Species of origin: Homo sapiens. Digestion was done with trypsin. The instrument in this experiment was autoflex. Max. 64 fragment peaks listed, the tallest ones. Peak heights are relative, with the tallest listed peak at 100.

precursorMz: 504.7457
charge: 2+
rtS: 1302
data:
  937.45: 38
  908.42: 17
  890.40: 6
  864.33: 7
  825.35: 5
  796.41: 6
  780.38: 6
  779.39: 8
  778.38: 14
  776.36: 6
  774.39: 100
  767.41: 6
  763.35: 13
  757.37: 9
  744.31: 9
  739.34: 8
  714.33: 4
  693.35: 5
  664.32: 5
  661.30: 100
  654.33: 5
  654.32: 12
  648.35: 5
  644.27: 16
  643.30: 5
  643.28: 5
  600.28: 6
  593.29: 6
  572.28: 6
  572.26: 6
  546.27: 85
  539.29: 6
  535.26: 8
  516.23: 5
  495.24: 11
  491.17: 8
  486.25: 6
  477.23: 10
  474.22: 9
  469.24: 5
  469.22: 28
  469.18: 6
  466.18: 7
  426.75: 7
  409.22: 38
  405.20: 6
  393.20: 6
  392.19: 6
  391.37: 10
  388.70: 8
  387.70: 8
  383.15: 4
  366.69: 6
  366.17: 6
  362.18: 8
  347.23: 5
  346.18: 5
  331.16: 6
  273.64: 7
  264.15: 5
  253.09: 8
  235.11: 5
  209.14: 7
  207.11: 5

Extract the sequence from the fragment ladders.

For precursor m/z 504.7457 and charge 2+: neutral mass 1007.477 Da.

y series from the C-terminal end, starting value H2O + H+ (19.018):
y 409.22: +390.20 = a stretch of undetermined residues
y 546.27: +137.05 = H
y 661.30: +115.03 = D
y 774.39: +113.09 = L/I
y 937.45: +163.06 = Y
Intact peptide (MH+) less the final y ion: 71.03 = A

Start at 1.007 (a proton) and follow the b series from the N-terminus:
b2 235.11: +234.10 = a gap, perhaps A + Y, or F + S, or H + P
b 600.28: +365.17 = a stretch of undetermined residues
Subtracting water and the last b ion from MH+: 390.19 = a stretch of undetermined residues

The steps fix AYLDH[390.20 Da], where a mass stands for residues that they leave open. L = Leu or Ile.

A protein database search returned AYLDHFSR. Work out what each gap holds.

390.20 Da is FSR, whose residues add up to 390.202.
Whole peptide: calculated 1007.482 Da, measured 1007.477.

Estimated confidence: 98%
Marked peaks: 207.11 is a2, 235.11 is b2, 273.64 is y4^2, 331.16 is y5^2, 387.70 is y6^2, 392.19 is y3-NH3, 409.22 is y3, 469.22 is y7^2, 546.27 is y4, 572.28 is a5, 600.28 is b5, 643.30 is y5-H2O, 644.27 is y5-NH3, 661.30 is y5, 757.37 is y6-NH3, 774.39 is y6, 937.45 is y7